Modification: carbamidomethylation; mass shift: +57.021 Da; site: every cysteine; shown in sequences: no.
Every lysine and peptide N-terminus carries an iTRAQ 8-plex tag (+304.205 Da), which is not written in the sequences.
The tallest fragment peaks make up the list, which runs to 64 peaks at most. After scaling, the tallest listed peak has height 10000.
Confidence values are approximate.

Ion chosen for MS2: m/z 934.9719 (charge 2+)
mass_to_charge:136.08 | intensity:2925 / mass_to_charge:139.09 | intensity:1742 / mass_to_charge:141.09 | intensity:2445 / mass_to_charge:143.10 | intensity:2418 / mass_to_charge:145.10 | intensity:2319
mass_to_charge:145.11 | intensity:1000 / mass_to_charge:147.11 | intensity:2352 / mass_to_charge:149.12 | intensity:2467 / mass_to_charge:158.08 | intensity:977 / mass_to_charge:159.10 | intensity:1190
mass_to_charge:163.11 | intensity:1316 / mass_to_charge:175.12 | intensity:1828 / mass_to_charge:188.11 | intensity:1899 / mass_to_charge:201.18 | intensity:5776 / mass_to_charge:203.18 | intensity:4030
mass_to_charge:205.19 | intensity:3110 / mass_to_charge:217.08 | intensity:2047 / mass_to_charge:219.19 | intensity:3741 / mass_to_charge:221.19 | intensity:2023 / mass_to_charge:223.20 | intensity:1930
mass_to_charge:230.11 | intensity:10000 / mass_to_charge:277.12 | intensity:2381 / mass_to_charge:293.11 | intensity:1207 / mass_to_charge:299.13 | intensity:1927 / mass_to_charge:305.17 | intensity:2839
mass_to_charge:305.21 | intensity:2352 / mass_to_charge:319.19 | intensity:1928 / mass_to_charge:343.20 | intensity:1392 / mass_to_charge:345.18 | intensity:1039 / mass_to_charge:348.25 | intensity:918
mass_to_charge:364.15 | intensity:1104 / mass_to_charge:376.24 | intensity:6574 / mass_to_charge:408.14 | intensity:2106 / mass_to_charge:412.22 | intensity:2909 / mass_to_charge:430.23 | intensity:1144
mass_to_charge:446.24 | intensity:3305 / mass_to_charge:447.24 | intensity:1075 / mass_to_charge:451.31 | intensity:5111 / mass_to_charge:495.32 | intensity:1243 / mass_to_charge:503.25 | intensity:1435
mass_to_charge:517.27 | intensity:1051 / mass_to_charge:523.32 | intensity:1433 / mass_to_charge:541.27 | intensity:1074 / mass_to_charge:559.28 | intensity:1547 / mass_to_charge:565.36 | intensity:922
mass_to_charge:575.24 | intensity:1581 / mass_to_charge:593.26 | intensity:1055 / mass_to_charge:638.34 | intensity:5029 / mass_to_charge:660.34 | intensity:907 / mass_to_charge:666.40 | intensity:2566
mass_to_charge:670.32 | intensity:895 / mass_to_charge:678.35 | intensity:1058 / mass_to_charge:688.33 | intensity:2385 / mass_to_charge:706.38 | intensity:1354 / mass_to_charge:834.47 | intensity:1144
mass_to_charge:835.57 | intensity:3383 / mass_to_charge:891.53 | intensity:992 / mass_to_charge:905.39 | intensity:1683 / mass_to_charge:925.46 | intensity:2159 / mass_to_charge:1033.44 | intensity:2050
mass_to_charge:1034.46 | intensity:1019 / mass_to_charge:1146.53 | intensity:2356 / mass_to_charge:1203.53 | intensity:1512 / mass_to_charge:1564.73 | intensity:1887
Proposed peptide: AFDTGEYDTNK
P(correct): 0.99
Intensity explained: 26%
Measured neutral mass: 1867.929 Da
Residues the ladder does not order: T4-E6, Y7-D8
Fragment assignments: immonium Y at 136.08, tag ion at 305.21, a1 at 348.25, int FDT at 364.15, b1 at 376.24, int EYD at 408.14, y1 at 451.31, a2 at 495.32, b2 at 523.32, y2 at 565.36, b3 at 638.34, y3 at 666.40, b6 at 925.46, b8 at 1203.53

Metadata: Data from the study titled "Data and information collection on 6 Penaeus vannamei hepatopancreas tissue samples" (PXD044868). The origin of the sample is Penaeus vannamei. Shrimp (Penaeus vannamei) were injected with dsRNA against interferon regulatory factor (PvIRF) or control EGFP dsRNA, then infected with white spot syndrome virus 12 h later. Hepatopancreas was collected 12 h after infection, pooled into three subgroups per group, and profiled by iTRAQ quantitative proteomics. The proteins underwent trypsin digestion. MS instrument: Q Exactive HF.